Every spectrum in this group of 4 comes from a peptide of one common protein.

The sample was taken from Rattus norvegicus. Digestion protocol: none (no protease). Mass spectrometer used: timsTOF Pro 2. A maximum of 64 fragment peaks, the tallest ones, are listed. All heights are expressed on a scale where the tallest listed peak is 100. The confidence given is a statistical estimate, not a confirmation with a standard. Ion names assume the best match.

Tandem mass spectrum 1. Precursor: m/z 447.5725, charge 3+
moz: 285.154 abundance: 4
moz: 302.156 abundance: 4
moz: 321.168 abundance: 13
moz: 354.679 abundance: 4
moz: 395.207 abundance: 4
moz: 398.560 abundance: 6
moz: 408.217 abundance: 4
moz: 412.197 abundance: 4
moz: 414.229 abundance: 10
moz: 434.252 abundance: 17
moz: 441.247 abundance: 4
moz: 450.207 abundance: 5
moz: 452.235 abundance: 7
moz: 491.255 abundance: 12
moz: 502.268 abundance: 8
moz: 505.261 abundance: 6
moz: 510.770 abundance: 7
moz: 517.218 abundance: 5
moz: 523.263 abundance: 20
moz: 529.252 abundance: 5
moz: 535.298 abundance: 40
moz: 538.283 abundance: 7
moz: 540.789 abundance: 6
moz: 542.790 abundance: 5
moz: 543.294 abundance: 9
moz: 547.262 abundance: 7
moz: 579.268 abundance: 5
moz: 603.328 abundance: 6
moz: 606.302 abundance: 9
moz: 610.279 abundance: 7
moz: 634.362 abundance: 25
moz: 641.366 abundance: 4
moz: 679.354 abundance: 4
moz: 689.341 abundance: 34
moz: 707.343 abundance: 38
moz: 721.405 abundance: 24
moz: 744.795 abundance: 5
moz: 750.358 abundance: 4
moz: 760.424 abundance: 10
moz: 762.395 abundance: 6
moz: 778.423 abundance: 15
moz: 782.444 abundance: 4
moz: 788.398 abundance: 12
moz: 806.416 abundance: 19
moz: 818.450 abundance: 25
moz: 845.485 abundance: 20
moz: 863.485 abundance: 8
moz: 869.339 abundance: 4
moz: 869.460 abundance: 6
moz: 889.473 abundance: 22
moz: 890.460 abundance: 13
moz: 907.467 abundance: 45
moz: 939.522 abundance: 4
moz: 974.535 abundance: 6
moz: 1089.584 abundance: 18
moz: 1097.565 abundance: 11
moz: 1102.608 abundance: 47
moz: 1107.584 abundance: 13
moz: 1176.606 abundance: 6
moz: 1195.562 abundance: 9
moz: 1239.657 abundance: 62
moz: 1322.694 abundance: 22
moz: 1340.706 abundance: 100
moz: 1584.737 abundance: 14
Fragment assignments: y3 at 321.168 | y4 at 434.252 | y5 at 535.298 | y6 at 634.362 | y7 at 721.405 | y8 at 818.450 | y10 at 1102.608 | y11 at 1239.657 | b3 at 395.207 | b4 at 523.263 | b6 at 707.343 | b7 at 806.416 | b8 at 907.467 | b9++ at 510.770 | b10 at 1107.584 | y10-H2O++ at 542.790 | y10-NH3++ at 543.294 | b4-H2O at 505.261 | b5-NH3++ at 302.156 | b6-H2O at 689.341 | b7-H2O at 788.398 | b8-H2O at 889.473 | b8-NH3 at 890.460 | b9-NH3++ at 502.268 | b10-H2O at 1089.584 | b11-H2O at 1176.606 | a6 at 679.354 | a7 at 778.423 | prec at 1340.706
Rank 1: THRQPSVTISSK
Chance of being right: 99%

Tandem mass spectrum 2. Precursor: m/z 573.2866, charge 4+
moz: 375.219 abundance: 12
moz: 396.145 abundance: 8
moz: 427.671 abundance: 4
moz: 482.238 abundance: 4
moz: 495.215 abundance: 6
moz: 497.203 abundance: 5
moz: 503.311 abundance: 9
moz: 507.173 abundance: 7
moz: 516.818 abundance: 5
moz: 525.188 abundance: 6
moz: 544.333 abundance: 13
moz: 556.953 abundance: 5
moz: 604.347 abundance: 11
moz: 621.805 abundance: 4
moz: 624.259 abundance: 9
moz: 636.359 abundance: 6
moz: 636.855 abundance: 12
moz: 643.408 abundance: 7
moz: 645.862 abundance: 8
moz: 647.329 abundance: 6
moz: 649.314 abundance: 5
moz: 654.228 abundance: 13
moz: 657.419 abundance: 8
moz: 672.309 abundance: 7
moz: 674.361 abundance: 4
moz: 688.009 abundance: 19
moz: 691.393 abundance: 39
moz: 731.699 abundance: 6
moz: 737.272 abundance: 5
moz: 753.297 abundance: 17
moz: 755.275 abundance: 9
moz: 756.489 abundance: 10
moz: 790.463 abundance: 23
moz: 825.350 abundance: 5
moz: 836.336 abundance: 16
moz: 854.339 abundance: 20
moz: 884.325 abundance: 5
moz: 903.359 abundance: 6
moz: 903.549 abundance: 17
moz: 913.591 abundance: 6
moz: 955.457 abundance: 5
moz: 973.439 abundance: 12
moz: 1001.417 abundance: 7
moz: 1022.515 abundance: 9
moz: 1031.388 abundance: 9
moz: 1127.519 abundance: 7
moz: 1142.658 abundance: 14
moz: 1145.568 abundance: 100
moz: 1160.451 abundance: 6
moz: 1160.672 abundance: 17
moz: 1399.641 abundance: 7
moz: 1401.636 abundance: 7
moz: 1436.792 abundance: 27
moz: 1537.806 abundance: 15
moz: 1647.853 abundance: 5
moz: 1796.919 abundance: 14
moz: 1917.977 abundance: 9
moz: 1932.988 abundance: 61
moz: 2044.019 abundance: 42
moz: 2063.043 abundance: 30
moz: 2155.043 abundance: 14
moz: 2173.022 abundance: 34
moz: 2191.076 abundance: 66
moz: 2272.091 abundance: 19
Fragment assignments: y3 at 375.219 | y4 at 503.311 | y5 at 604.347 | y6 at 691.393 | y7 at 790.463 | y8 at 903.549 | y10 at 1160.672 | y12 at 1436.792 | y13 at 1537.806 | y16 at 1932.988 | y17+++ at 688.009 | y18 at 2191.076 | b4 at 495.215 | b5 at 624.259 | b6 at 753.297 | b7 at 854.339 | b7++ at 427.671 | b8 at 1001.417 | b17 at 2044.019 | b17++ at 1022.515 | y6-NH3 at 674.361 | y10-H2O at 1142.658 | y11-H2O++ at 636.359 | y11-NH3++ at 636.855 | y18-H2O at 2173.022 | b7-H2O at 836.336 | prec++ at 1145.568 | internal EEH at 396.145 | internal EEHE at 525.188
Rank 1: VEEHEETFEEKLVSTKKVE
Chance of being right: 99%

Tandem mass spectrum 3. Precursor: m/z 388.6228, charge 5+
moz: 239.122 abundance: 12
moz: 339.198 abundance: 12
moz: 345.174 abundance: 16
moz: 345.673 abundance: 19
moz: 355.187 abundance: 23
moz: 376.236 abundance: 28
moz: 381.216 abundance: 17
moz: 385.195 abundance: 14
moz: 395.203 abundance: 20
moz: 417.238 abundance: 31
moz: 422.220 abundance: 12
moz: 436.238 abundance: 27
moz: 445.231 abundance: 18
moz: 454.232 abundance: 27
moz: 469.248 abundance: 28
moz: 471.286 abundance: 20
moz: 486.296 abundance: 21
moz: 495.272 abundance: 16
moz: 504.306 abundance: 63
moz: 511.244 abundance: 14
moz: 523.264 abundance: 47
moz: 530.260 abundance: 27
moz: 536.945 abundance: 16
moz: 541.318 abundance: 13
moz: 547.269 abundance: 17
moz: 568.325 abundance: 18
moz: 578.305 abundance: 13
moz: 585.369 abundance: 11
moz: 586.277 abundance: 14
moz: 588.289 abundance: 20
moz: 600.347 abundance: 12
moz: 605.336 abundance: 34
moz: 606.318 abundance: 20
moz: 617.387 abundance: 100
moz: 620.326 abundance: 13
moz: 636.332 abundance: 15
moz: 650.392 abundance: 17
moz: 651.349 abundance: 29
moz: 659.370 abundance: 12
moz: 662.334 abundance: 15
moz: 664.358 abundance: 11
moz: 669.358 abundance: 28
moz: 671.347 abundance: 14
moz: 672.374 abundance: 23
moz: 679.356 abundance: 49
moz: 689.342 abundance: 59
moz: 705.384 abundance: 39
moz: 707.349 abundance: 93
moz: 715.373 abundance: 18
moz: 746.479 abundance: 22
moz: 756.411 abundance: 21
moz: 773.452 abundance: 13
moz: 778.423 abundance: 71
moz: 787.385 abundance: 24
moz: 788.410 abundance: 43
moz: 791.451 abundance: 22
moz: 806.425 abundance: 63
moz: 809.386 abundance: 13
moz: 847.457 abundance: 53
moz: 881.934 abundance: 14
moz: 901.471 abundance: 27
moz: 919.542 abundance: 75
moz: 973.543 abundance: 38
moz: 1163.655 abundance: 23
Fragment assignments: y4 at 504.306 | y5 at 617.387 | y8 at 919.542 | b3 at 395.203 | b4 at 523.264 | b5 at 620.326 | b6 at 707.349 | b7 at 806.425 | b8++ at 454.232 | y4-H2O at 486.296 | b6-H2O at 689.342 | b6-H2O++ at 345.174 | b7-H2O at 788.410 | b8-H2O++ at 445.231 | a4 at 495.272 | a6 at 679.356 | a7 at 778.423 | internal HRQ at 422.220 | internal RQPS at 469.248 | internal IQKT at 471.286
Rank 1: THRQPSVTISSKIQKTK
Chance of being right: 99%

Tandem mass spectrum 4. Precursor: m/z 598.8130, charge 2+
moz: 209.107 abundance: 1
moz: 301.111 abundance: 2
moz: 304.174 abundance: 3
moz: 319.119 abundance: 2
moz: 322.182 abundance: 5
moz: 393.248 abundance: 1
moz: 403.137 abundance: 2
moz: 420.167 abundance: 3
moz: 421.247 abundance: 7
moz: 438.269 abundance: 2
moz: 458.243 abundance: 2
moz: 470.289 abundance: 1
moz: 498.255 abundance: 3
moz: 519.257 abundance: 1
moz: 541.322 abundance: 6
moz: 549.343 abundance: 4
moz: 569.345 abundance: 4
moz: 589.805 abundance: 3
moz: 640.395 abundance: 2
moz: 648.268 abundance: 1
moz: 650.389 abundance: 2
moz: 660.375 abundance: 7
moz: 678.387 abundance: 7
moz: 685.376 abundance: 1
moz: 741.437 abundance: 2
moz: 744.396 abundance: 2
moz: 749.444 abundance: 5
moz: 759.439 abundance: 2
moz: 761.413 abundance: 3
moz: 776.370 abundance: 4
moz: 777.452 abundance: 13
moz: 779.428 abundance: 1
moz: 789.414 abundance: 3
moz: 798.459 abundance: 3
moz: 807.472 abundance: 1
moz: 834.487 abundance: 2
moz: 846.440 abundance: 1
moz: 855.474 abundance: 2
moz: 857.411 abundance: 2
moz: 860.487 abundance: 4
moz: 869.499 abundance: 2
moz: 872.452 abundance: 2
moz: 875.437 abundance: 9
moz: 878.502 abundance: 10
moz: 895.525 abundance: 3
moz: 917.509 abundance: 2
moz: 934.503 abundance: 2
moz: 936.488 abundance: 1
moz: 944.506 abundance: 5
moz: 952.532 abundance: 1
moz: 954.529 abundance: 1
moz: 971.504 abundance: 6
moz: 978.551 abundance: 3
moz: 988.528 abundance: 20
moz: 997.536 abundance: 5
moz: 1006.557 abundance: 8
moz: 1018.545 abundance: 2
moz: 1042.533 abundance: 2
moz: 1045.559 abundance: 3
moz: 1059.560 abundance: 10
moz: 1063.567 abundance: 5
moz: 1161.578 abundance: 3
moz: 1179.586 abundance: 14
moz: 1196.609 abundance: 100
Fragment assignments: y3 at 319.119 | y4 at 420.167 | y6 at 648.268 | y7 at 776.370 | y8 at 875.437 | y9 at 988.528 | y10 at 1059.560 | b2 at 209.107 | b3 at 322.182 | b4 at 421.247 | b5 at 549.343 | b6 at 678.387 | b7 at 777.452 | b8 at 878.502 | b9 at 1006.557 | b10 at 1063.567 | y3-H2O at 301.111 | y4-NH3 at 403.137 | y8-H2O at 857.411 | y9-NH3 at 971.504 | y10-NH3 at 1042.533 | b3-H2O at 304.174 | b6-H2O at 660.375 | b7-H2O at 759.439 | b8-H2O at 860.487 | b10-H2O at 1045.559 | a6 at 650.389 | a9 at 978.551 | prec-H2O++ at 589.805 | prec at 1196.609 | internal IVKE at 470.289
Rank 1: HAIVKEVTQGD
Chance of being right: 99%

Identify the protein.
Neurofilament medium polypeptide (Nefm, P12839).

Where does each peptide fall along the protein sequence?
THRQPSVTISSK (424-435), THRQPSVTISSKIQKTK (424-440), VEEHEETFEEKLVSTKKVE (813-831), HAIVKEVTQGD (836-846).

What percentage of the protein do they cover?
6% of the protein: 47 of 846 residues.